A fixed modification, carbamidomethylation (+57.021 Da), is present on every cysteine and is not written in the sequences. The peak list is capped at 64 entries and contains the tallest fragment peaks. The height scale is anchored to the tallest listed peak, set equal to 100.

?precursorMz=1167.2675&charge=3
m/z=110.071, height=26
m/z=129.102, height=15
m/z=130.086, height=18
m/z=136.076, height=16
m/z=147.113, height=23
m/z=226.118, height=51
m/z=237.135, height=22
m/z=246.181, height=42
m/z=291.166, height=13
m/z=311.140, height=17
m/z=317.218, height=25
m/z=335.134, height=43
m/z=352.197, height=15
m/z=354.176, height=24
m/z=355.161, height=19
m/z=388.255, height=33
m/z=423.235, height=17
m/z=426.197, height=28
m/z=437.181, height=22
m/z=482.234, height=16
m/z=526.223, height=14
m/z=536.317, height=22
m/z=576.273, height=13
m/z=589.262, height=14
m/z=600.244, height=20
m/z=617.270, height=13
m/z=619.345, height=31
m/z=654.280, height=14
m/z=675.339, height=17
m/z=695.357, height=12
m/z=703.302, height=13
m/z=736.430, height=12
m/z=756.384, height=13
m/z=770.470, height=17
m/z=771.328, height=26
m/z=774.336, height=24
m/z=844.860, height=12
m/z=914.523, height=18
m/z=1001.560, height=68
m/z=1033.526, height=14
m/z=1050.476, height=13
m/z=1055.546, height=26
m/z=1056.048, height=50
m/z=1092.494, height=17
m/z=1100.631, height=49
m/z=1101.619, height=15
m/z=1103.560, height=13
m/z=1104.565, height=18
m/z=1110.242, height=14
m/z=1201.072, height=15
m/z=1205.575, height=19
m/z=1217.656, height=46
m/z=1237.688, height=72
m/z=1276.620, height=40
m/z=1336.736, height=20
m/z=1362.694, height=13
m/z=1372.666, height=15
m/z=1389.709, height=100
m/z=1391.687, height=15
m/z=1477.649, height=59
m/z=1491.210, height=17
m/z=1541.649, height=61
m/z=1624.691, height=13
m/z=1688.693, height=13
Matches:
#1 GDPQQQSITHIAIPQEAYNAVHVSGSPTALAAVK with an M+1 precursor [toss-up, 50%]
#2 GDPQQQSITHIAIPQEAYN[Deamidated]AVHVSGSPTALAAVK [long shot, 25%]
#3 GDPQQQSITHIAIPQ[Deamidated]EAYNAVHVSGSPTALAAVK [long shot, 15%]
Taxon: Homo sapiens
Identified fragments under the best match: immonium H = 110.07; y_1-H2O+ = 129.10; y_1-NH3+ = 130.09; immonium Y = 136.08; y_1+ = 147.11; int PQ = 226.12; int VH = 237.14; y_2+ = 246.18; y_3+ = 317.22; int ITH = 352.20; int PQQ = 354.18; int PQE = 355.16; y_4+ = 388.26; int THIA = 423.24; int PQEA = 426.20; int PQQQ = 482.23; b_5+ = 526.22; int PQEAY = 589.26; y_13++ = 619.35; b_6+ = 654.28; b_13++ = 695.36; int PQEAYN = 703.30; y_8+ = 770.47; y_10+ = 914.52; y_11+ = 1001.56; y_21++ = 1055.55; y_21++ isotope = 1056.05; b_10+ = 1092.49; y_12+ = 1100.63; y_22-NH3++ = 1103.56; b_11+ = 1205.58; y_13+ = 1237.69; b_12+ = 1276.62; y_14+ = 1336.74; b_13-NH3+ = 1372.67; b_13+ = 1389.71; b_29-NH3++ = 1491.21

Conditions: The sample was obtained from Homo sapiens. Recorded for this sample: clinical group: histologically normal; time: adult; material: retina; extract: basic reversed-phase peptide fractionation; method: basic reversed-phase fractionation, LTQ Orbitrap Elite; fraction: 19. The protease here was trypsin. The fragments were produced by HCD.